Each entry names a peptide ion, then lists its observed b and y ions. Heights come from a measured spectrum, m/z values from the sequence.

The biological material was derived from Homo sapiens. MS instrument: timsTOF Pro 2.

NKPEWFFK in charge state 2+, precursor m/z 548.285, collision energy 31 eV
294.181	20	y2
441.250	40	y3
469.241	44	b4
627.329	24	y4
655.320	18	b5
756.372	19	y5
802.388	51	b6
853.424	100	y6
949.457	15	b7

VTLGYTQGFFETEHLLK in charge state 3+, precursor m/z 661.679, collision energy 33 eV
510.340	59	y4
582.308	40	y9^2
639.382	100	y5
674.848	59	y11^2
725.372	79	y12^2
740.430	37	y6
820.420	61	b8
835.415	8	y14^2
869.473	51	y7
891.957	43	y15^2
942.481	38	y16^2
967.488	32	b9
1016.541	42	y8
1163.609	52	y9
1220.631	26	y10
1348.690	58	y11

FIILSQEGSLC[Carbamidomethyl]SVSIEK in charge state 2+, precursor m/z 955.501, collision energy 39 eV
276.155	72	y2
374.244	95	b3
389.239	66	y3
476.271	87	y4
487.328	76	b4
574.360	100	b5
662.372	49	y6
702.419	44	b6
822.403	89	y7
831.461	79	b7
935.487	63	y8
975.515	90	b9
1079.540	81	y10
1088.599	81	b10
1208.583	50	y11
1248.629	73	b11
1336.641	62	y12
1423.673	74	y13
1434.730	44	b13
1521.762	40	b14
1536.757	52	y14
1649.841	37	y15

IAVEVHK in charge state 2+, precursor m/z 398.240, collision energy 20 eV
284.172	20	y2
284.197	5	b3
383.240	4	y3
512.283	20	y4
512.308	4	b5
611.351	81	y5
649.367	4	b6
682.388	100	y6

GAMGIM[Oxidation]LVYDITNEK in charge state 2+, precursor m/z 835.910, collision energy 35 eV
317.128	56	b4
430.212	36	b5
491.246	23	y4
577.247	48	b6
604.330	37	y5
690.331	100	b7
789.400	30	b8
882.420	34	y7
981.489	38	y8
1241.608	56	y10

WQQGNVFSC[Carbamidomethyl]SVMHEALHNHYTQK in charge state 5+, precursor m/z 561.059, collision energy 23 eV
315.145	26	b2
443.204	49	b3
500.225	47	b4
614.268	75	b5
620.807	51	y10^2
713.337	55	b6
754.857	54	y12^2
790.384	37	y6
847.907	100	y14^2
860.405	35	b7
927.922	42	y15^2
947.437	5	b8
971.438	44	y16^2

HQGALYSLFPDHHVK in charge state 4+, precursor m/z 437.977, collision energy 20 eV
266.125	57	b2
335.669	21	b6^2
366.693	49	y6^2
394.183	42	b4
440.227	39	y7^2
496.769	61	y8^2
507.267	30	b5
540.285	100	y9^2
621.817	64	y10^2
670.331	22	b6
678.359	39	y11^2
732.379	74	y6
757.363	25	b7
870.447	26	b8
879.447	41	y7
992.531	25	y8
1242.627	14	y10

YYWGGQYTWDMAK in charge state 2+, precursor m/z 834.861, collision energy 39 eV
218.150	60	y2
327.134	100	b2
349.190	75	y3
464.217	50	y4
513.213	75	b3
570.235	46	b4
627.256	51	b5
650.297	20	y5
751.344	37	y6
755.315	62	b6
914.408	40	y7
918.378	50	b7
1042.466	65	y8
1099.488	36	y9
1156.509	79	y10
1342.589	57	y11

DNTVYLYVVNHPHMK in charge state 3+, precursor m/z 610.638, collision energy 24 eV
230.077	40	b2
331.125	56	b3
430.193	84	b4
481.255	58	y8^2
512.265	45	y4
562.787	64	y9^2
619.329	67	y10^2
700.861	100	y11^2
750.395	83	y12^2
763.367	57	y6
800.919	55	y13^2
857.940	14	y14^2
862.435	41	y7
961.504	25	y8
1124.567	36	y9
1237.651	28	y10

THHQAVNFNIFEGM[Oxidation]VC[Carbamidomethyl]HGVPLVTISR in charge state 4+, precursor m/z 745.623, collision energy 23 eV
337.672	91	b6^2
393.248	66	y7^2
468.228	82	b8^2
504.231	35	b4
525.249	90	b9^2
575.268	58	b5
575.351	98	y5
581.791	100	b10^2
655.325	80	b11^2
719.847	91	b12^2
742.889	51	y13^2
771.400	93	y14^2
785.488	97	y7
788.380	62	b7
835.921	15	y15^2
909.456	74	y16^2
935.448	80	b8
965.997	65	y17^2
1049.491	12	b9
1097.999	68	b19^2
1153.575	90	y20^2
1162.575	23	b10

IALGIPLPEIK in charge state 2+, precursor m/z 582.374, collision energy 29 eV
260.197	37	y2
298.213	32	b3
355.234	44	b4
468.318	24	b5
486.292	21	y4
565.371	13	b6
599.376	28	y5
678.455	17	b7
696.429	100	y6
809.513	6	y7
866.535	30	y8
904.550	23	b9
979.619	42	y9
1050.656	27	y10

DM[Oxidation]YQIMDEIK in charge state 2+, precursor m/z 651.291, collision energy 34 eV
263.070	57	b2
504.266	39	y4
554.192	82	b4
635.307	42	y5
748.391	72	y6
876.450	100	y7
1039.513	49	y8
1155.470	34	b9

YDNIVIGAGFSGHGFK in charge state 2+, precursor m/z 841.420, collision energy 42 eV
351.203	87	y3
393.140	67	b3
488.262	54	y4
506.225	52	b4
605.293	53	b5
632.315	45	y6
718.377	79	b6
775.398	53	b7
836.405	51	y8
846.436	75	b8
907.442	63	y9
964.464	100	y10
1077.548	77	y11
1137.557	31	b11
1176.616	47	y12
1289.700	43	y13

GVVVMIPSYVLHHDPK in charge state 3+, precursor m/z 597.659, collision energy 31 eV
244.166	33	y2
486.274	24	b5
596.809	100	y10^2
599.359	55	b6
633.310	30	y5
653.351	74	y11^2
718.871	58	y12^2
746.394	40	y6
768.406	31	y13^2
817.940	36	y14^2
845.463	34	y7
1008.526	26	y8
1095.558	41	y9
1192.611	46	y10